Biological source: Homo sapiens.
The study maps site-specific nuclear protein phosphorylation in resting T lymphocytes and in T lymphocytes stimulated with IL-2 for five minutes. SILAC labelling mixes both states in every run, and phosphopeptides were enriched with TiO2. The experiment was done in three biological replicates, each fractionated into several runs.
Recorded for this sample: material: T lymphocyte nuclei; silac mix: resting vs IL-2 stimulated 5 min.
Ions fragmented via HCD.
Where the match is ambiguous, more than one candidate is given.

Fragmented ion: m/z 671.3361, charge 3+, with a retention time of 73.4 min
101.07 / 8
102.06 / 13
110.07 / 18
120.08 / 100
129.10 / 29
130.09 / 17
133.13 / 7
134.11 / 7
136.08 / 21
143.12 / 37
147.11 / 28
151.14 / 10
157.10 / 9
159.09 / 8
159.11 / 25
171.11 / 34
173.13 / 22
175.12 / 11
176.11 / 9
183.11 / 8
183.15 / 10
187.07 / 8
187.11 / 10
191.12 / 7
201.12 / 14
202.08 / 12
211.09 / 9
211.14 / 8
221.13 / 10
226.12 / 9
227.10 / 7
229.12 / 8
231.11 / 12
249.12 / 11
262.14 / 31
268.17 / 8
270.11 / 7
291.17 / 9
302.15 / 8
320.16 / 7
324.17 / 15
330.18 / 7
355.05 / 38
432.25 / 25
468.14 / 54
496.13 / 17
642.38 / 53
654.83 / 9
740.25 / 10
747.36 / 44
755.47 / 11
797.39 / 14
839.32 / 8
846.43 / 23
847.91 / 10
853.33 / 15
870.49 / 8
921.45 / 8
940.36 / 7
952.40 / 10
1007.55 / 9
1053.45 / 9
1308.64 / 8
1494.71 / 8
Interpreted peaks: 102.06 immonium E, 110.07 immonium H, 120.08 immonium F, 129.10 y1-H2O, 130.09 y1-NH3, 143.12 a2, 147.11 y1, 157.10 internal VG, 171.11 b2, 173.13 internal TV-CO, 183.11 internal TV-H2O, 183.15 internal IP-CO, 187.07 internal GE, 201.12 internal TV, 211.14 internal IP, 221.13 internal FT-CO, 229.12 internal DI, 231.11 internal FT-H2O, 249.12 internal FT, 262.14 y2, 268.17 internal PIG, 302.15 internal AFT-H2O, 320.16 internal AFT, 432.25 y4, 642.38 y6, 654.83 y12++, 755.47 y7, 797.39 y15++, 847.91 y16++, 870.49 y8, 921.45 y17++, 1007.55 y9, 1308.64 y12, 1494.71 y14
Interpretation: VAFTVGEGEDHDIPIGIDK
P(correct): 0.99
Other candidates: none found
Monoisotopic mass: 2010.9898 Da; Protein: Peptidyl-prolyl cis-trans isomerase FKBP5 (FKBP5, Q13451); Residues: 186-204; Species: Homo sapiens; Measured neutral mass: 2010.986 Da; Order taken from the database: V1-A2, G6-E7, G8-D10, P14-I15, G16-I17